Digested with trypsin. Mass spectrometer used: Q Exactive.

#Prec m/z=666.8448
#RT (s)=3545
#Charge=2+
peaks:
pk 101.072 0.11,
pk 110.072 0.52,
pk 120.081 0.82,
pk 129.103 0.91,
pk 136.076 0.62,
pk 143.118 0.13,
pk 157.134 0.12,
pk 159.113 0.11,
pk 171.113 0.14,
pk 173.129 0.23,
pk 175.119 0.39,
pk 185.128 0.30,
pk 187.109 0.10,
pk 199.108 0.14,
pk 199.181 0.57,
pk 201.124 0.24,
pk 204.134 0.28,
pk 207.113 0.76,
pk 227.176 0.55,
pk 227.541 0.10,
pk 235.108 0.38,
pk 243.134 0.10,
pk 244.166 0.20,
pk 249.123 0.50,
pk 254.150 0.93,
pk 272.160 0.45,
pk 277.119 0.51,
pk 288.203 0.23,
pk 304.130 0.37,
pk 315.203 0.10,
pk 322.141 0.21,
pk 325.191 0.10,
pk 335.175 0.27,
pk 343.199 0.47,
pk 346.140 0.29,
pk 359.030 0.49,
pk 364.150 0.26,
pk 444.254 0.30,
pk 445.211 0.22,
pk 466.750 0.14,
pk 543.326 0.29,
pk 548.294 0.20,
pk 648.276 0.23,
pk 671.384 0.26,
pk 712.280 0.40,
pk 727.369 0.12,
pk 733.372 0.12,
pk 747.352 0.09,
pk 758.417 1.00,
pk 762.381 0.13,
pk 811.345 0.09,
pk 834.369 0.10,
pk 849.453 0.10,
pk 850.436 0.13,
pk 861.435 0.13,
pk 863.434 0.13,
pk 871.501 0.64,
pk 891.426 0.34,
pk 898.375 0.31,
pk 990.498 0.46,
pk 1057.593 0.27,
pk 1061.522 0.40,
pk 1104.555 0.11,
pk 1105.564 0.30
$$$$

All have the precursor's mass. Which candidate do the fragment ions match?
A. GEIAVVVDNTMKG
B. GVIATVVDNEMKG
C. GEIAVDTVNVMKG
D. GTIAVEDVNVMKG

D, that is, GTIAVEDVNVMKG. Matches (b and y ions) = 3 for A, 3 for B, 4 for C and 9 for D.

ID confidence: 99%
Peak assignments:
mz,ion
204.134,y2
335.175,y3
548.294,y5
762.381,y7
891.426,y8
990.498,y9
1061.522,y10
272.160,b3
343.199,b4
187.109,y2-NH3
254.150,b3-H2O
325.191,b4-H2O
244.166,a3
315.203,a4
Likely also present: FESVISQVPTAR, charge 2, m/z 667.36; its peaks: y1 175.119, b2 277.119, b3 364.150, y4 444.254, y5 543.326, y6 671.384, y7 758.417, y8 871.501